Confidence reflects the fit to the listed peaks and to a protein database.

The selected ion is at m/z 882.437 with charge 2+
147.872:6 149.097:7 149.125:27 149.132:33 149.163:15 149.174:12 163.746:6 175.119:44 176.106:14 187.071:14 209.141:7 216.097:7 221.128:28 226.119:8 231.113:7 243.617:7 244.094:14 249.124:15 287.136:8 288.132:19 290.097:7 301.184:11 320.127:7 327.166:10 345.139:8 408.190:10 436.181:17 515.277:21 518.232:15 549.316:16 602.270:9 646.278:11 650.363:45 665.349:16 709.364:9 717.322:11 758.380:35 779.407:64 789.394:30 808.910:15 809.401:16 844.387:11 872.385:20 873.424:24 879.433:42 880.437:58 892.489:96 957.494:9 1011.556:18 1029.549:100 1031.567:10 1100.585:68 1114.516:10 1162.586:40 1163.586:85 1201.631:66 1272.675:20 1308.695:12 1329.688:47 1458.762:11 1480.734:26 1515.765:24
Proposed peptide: FTGEGATAHLETGGFIR [almost certain]
Modifications: none
Calculated mass: 1762.8638 Da
Intensity explained: 59%
Cleavages seen: 12 of 16
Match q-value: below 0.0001
Order not shown by the fragments: G3-E4, G13-I16
Annotation:
y1: 175.119
int(GE): 187.071
int(TGG): 216.097
a2: 221.128
b2-H2O: 231.113
int(GEG): 244.094
b2: 249.124
b3-H2O: 288.132
int(TGEG): 345.139
y9 2+: 515.277
y5: 549.316
b7-H2O: 646.278
y6: 650.363
y13 2+: 665.349
b8-H2O: 717.322
y15 2+: 758.380
y7: 779.407
y16 2+: 808.910
b9: 872.385
parent-H2O 2+: 873.424
y8: 892.489
y9: 1029.549
y10: 1100.585
b11: 1114.516
y11: 1201.631
y12: 1272.675
y13: 1329.688
y15: 1515.765

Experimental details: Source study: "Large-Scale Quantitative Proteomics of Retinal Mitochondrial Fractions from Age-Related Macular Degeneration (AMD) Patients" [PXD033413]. Sample: Homo sapiens. Sample conditions: material: retinal pigment epithelium, organelle-enriched fraction; clinical group: no AMD (Minnesota Grading System stage 1). The digestion used trypsin. Spectrometer: Orbitrap Fusion Lumos.